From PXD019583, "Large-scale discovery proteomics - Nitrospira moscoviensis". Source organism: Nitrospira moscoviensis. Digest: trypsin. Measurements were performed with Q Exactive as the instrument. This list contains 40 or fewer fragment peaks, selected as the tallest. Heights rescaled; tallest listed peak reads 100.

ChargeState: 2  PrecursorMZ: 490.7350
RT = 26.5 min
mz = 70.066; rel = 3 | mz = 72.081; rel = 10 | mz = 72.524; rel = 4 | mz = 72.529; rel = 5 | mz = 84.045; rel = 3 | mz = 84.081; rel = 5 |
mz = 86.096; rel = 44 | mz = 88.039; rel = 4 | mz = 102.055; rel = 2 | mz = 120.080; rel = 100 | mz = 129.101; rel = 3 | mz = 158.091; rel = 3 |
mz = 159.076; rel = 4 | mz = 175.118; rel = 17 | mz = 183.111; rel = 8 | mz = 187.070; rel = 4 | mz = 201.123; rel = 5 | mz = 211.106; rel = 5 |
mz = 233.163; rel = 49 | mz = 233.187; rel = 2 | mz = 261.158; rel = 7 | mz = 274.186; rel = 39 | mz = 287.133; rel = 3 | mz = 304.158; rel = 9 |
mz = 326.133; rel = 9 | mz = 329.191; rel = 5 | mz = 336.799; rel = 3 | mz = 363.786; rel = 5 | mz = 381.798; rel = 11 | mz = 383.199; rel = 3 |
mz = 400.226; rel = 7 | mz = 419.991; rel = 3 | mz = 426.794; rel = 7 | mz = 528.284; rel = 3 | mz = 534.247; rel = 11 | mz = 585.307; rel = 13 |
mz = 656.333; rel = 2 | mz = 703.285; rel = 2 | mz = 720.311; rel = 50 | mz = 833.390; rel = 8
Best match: FLGETEER
ID confidence: firm
Other possibilities: none
Elemental formula: C42H65N11O16
Mass error: -5.7 ppm
Intensity explained: 66%
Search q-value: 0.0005
Protein: RNA 2',3'-cyclic phosphodiesterase (NITMOv2_2524, A0A0K2GEC6)
Location: 53-60
Organism: Nitrospira moscoviensis
Precursor neutral mass: 979.455 Da
Matched peaks: immonium F = 120.080, y6 = 720.311, a2 = 233.163, immonium L/I = 86.096, y1 = 175.118, y4 = 534.247, y2 = 304.158, y7 = 833.390, b2 = 261.158, int(GE) = 187.070, int(GE-CO) = 159.076, y1-NH3 = 158.091, immonium E-H2O = 84.045, y2-NH3 = 287.133, immonium E = 102.055, y6-NH3 = 703.285